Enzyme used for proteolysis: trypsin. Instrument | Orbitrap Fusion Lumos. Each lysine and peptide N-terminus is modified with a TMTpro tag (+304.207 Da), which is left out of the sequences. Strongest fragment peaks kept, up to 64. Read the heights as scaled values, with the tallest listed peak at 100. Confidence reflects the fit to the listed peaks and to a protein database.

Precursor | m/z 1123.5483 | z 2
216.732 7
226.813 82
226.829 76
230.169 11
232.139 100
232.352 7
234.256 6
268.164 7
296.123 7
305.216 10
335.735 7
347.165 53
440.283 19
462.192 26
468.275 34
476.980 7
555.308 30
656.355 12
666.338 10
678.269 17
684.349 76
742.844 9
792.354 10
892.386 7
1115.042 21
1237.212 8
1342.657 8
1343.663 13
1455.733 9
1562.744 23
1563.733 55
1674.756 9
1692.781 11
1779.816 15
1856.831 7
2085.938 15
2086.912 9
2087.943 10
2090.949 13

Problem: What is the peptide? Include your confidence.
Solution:
1) YSEPSFNNVIITDDN[Deamidated]GR | 0.99

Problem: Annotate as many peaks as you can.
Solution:
232.139 y2
305.216 whole tag
347.165 y3
440.283 a1
462.192 y4
468.275 b1
555.308 b2
656.355 a3
666.338 b3-H2O
678.269 y6
684.349 b3
1342.657 b9
1455.733 b10
1562.744 y14
1674.756 y15-NH3